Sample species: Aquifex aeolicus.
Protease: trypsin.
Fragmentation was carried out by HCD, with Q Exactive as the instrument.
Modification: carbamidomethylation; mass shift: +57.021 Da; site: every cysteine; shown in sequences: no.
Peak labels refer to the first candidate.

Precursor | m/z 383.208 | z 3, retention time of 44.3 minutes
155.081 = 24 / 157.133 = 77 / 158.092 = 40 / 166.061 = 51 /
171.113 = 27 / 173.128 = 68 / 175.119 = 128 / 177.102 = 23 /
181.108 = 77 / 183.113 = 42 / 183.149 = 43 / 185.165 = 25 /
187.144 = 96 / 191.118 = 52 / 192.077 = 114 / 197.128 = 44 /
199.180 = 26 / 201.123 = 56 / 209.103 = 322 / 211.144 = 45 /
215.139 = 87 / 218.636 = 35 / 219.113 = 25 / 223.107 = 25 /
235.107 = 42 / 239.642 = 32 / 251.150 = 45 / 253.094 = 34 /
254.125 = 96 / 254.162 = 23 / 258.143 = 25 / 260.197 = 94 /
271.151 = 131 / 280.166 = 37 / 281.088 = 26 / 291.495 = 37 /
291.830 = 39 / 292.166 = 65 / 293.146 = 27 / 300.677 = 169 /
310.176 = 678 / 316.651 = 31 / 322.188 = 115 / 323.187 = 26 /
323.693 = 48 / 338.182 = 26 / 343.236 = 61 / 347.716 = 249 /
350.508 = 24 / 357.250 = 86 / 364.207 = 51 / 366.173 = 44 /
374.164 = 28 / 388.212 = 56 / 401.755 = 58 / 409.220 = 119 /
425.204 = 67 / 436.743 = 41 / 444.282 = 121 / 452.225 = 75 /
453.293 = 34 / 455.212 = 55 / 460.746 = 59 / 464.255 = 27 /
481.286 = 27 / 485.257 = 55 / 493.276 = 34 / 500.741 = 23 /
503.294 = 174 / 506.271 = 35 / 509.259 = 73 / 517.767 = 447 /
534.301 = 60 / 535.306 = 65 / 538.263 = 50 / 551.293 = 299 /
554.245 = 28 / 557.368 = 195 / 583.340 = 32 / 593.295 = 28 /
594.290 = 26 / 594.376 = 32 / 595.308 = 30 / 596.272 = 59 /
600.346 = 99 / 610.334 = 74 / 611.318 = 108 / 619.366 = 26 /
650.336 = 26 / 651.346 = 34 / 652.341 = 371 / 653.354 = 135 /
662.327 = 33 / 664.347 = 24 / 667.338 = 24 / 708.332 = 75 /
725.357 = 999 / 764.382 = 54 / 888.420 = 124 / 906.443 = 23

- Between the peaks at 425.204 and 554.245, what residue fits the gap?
  The spacing of 129.041 matches glutamate (E), whose residue mass is 129.043.

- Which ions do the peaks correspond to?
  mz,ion
310.176,y2
425.204,y3
554.245,y4
764.382,y6
460.746,y7(2+)
517.767,y8(2+)
481.286,b4
594.376,b5
292.166,y2-18
293.146,y2-17
509.259,y8-17(2+)
453.293,a4

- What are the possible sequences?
  INRPLEDYK
Match probability: 0.99
Alternatives: -

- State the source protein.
  5-methyltetrahydropteroyltriglutamate--homocysteine methyltransferase (metE, O67606), residues 127 to 135.

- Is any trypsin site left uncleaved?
  None.

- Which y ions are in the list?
  y2, y3, y4, y6, y7 and y8.